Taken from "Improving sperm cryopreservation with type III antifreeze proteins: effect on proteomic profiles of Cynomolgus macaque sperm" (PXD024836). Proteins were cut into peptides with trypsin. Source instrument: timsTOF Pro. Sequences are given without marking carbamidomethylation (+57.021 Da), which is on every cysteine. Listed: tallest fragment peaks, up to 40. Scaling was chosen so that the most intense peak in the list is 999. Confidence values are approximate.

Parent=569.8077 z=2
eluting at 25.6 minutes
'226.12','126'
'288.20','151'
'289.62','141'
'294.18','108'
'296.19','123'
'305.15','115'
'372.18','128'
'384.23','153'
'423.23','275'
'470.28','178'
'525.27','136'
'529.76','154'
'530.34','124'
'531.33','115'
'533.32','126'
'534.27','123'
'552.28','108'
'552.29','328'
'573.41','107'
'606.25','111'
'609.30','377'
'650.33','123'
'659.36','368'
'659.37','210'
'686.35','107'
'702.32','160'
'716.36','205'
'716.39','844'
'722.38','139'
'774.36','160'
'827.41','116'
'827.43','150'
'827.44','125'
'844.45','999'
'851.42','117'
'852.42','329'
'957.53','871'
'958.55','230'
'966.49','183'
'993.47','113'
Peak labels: -
Top candidate: unassigned
Observed mass: 1137.601 Da